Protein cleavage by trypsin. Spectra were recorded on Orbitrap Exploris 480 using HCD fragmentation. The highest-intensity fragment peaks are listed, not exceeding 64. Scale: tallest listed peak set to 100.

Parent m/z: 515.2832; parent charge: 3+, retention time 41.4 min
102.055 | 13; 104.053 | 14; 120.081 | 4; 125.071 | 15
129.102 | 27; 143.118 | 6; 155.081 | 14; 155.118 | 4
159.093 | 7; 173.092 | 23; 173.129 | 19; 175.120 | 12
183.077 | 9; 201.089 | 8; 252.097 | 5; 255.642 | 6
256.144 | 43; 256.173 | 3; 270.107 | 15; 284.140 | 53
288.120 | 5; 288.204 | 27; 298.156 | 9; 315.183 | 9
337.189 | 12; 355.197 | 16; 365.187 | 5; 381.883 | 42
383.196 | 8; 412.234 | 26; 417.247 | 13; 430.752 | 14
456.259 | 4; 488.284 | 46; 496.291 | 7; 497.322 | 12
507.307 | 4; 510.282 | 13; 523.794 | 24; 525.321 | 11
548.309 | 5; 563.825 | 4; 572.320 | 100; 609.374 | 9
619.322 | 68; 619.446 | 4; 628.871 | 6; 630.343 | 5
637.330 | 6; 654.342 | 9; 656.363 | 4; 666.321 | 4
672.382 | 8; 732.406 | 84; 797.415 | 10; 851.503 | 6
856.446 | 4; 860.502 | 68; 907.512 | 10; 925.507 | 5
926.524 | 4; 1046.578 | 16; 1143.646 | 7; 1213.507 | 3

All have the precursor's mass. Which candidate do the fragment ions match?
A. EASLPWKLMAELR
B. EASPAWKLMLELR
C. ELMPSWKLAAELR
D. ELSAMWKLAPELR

Best fit: A
Ion matches (b and y): 17 for A, 7 for B, 4 for C and 5 for D.

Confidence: firm
Identified fragments: y9++ (572.320); y6 (732.406); y5 (619.322); y7 (860.502); internal PW (284.140); y4 (488.284); internal PW-CO (256.144); y2 (288.204); internal PWK (412.234); y8++ (523.794); a2 (173.092); y8 (1046.578); b3-H2O (270.107); y7++ (430.752); Imm-M (104.053); y3 (417.247); a1 (102.055); y1 (175.120); internal LPWK (525.321); b8-H2O (907.512); internal WK (315.183); b2-H2O (183.077); b4-H2O (383.196); y11++ (672.382); b2 (201.089); Imm-W (159.093); y9 (1143.646); y10++ (628.871); b3 (288.120); b8 (925.507); internal PWKLM (656.363); b6-H2O (666.321)